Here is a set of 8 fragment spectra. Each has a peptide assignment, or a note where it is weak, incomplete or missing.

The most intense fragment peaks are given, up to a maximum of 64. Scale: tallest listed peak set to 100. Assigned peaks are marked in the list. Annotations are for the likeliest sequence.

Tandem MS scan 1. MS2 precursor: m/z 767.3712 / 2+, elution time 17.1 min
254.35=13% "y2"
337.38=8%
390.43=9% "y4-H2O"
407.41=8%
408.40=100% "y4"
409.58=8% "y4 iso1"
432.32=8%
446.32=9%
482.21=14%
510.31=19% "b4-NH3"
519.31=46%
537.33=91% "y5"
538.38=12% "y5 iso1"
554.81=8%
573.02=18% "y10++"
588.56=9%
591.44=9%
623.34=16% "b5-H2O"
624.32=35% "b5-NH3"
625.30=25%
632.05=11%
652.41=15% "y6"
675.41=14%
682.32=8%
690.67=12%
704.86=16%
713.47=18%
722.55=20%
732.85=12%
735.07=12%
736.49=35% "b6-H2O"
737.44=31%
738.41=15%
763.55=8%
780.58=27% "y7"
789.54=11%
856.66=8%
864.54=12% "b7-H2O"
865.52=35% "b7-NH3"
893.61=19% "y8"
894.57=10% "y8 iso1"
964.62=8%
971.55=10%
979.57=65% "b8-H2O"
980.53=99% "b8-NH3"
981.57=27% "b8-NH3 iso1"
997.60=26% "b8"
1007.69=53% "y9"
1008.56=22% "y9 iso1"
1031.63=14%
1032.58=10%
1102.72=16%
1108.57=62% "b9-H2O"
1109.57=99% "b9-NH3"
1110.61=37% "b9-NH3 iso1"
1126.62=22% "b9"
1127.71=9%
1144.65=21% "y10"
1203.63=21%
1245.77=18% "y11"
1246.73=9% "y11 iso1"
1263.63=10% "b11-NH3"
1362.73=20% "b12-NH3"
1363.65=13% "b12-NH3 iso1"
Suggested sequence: QC(cam)THNIQDEPGVK(+8), 0.99
Modifications: carbamidomethylation on C2 and a heavy SILAC label on K13
Theoretical neutral mass: 1532.7133 Da
Precursor error: +9.5 ppm
Organism: Mus musculus
Residues the ladder does not order: Q1-C2, P10-G11, V12-K13

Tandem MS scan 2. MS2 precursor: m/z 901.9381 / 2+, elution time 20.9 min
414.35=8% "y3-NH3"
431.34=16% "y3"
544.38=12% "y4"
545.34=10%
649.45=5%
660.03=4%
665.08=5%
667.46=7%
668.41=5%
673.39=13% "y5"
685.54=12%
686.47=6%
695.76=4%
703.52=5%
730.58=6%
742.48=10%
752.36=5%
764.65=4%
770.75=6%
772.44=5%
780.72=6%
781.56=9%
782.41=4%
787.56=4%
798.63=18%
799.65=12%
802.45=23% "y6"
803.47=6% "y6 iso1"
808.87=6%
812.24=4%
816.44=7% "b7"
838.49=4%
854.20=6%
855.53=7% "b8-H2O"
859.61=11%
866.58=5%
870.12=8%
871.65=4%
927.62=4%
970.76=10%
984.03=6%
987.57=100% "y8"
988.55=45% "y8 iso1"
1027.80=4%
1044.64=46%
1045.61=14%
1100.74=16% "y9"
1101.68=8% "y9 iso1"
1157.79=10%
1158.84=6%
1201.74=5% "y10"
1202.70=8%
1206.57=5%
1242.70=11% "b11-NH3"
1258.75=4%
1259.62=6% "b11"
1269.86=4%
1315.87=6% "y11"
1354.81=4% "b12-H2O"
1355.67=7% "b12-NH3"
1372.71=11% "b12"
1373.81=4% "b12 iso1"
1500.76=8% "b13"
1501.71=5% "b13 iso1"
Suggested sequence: (cam)-LSDDNTIGQEEIQQR, 0.55; LSD(cam)DNTIGQEEIQQR, 0.10; LSDD(cam)NTIGQEEIQQR, 0.10
Same sequence; the site is what is uncertain.

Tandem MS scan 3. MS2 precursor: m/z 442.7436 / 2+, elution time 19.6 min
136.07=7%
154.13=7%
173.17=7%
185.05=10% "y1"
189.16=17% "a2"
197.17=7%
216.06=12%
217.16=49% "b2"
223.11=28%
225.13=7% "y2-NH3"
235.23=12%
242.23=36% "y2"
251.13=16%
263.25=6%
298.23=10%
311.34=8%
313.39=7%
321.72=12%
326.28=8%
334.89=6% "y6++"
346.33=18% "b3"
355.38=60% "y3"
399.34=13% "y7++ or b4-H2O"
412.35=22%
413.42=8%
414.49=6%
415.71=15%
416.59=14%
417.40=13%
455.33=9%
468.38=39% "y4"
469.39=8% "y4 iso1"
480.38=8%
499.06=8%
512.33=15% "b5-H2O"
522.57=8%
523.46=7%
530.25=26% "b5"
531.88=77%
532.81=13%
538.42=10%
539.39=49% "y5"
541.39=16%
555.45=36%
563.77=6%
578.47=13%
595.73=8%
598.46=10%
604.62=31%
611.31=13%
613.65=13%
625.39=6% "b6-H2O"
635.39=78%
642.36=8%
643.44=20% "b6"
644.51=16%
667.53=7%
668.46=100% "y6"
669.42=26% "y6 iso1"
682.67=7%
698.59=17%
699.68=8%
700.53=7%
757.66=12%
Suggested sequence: SEEALIGR(+10), 0.99
Modifications: a heavy SILAC label on R8
Theoretical neutral mass: 883.4639 Da
Precursor error: +9.9 ppm
Organism: Mus musculus
Residues the ladder does not order: S1-E2

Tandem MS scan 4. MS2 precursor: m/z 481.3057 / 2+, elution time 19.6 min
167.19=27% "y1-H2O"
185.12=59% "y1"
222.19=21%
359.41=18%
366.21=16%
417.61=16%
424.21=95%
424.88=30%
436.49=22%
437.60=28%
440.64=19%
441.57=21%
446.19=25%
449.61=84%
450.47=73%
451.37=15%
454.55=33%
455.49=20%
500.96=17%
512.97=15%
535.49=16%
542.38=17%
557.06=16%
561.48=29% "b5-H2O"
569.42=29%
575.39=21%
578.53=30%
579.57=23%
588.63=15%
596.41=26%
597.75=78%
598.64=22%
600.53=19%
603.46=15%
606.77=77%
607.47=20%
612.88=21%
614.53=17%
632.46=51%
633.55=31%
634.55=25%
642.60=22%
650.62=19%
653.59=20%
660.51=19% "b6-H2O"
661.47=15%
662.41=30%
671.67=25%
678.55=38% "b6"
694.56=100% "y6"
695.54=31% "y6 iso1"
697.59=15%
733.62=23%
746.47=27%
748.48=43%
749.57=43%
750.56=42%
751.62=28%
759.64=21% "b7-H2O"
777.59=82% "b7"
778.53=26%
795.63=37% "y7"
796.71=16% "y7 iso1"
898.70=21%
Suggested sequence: R(+10)TPITVVR(+10), 0.99
Modifications: a heavy SILAC label on R1 and a heavy SILAC label on R8
Theoretical neutral mass: 960.5983 Da
Precursor error: -1.5 ppm
Organism: Mus musculus
Residues the ladder does not order: P3-V6

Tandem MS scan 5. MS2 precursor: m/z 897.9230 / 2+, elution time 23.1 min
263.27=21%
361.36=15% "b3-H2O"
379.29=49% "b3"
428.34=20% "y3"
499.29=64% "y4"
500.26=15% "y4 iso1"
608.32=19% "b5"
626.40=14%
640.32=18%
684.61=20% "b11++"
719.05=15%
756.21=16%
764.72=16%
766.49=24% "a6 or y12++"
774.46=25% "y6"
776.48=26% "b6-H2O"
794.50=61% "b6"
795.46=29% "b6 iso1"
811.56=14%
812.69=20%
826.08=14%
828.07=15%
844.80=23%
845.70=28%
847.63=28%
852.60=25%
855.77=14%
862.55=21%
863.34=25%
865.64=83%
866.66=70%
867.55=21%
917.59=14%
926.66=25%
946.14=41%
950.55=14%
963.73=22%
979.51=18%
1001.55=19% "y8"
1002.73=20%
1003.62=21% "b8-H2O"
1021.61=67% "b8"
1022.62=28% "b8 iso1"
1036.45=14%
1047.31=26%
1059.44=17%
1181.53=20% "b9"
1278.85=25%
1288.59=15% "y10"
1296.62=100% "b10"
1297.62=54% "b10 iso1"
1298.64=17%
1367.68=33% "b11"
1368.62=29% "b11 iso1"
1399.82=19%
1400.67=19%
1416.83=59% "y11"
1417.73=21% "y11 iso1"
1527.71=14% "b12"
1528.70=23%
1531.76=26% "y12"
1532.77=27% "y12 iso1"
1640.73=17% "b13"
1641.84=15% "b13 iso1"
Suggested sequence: R(+10)PDQTWVQC(cam)DAC(cam)LK(+8), 0.99
Modifications: a heavy SILAC label on R1, carbamidomethylation on C9, carbamidomethylation on C12 and a heavy SILAC label on K14
Theoretical neutral mass: 1793.8308 Da
Precursor error: +0.4 ppm
Organism: Mus musculus
Residues the ladder does not order: R1-P2, V7-Q8

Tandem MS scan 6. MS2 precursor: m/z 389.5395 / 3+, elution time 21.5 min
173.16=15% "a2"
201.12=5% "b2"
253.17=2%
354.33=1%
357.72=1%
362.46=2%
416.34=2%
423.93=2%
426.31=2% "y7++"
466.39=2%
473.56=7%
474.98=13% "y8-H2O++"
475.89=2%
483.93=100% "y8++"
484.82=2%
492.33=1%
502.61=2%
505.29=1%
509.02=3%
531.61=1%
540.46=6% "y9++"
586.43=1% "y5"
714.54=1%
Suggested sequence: SLDHQGINFK(+8), 0.99
Modifications: a heavy SILAC label on K10
Theoretical neutral mass: 1165.5971 Da
Precursor error: -0.4 ppm
Organism: Mus musculus
Residues the ladder does not order: H4-Q5, G6-K10

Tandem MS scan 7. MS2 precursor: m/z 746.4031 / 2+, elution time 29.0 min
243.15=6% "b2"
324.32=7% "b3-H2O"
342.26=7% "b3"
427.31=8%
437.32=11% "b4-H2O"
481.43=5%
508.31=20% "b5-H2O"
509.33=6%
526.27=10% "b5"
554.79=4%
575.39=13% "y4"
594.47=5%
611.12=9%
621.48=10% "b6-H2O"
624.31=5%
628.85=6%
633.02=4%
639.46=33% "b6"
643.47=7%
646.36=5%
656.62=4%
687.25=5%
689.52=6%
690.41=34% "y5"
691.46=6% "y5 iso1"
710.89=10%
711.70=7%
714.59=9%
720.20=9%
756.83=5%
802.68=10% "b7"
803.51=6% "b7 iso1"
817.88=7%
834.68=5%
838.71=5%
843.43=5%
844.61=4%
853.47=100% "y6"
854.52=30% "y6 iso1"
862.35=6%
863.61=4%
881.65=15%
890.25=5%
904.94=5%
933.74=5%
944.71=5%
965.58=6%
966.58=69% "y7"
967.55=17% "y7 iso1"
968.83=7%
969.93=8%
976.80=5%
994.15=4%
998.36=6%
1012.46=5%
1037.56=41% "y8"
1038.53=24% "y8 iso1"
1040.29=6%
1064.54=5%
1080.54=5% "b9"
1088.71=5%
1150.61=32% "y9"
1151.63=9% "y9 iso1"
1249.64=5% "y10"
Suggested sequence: ELVLALYDYQEK(+8), 0.99
Modifications: a heavy SILAC label on K12
Theoretical neutral mass: 1490.7748 Da
Precursor error: +11.3 ppm
Organism: Mus musculus
Residues the ladder does not order: E1-L2, Q10-K12

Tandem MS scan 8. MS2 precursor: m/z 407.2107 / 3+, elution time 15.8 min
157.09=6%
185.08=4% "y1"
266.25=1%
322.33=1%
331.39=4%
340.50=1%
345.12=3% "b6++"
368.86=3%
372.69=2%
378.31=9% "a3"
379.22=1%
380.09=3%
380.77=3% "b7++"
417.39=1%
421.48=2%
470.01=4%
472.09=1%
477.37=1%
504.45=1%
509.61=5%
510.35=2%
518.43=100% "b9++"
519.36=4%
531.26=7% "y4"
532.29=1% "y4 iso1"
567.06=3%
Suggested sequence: EFEGLLAQM(ox)R(+10), 0.65

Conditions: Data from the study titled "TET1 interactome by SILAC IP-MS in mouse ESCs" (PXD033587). The sample derives from Mus musculus. Recorded for this sample: material: embryonic stem cells; silac mix: empty vector IP (light) vs Tet1 FLAG IP (heavy). Digestion of the proteins employed trypsin. MS/MS on LTQ Orbitrap Velos, fragmentation by CID. Expect fragment mass errors of up to 0.5 m/z.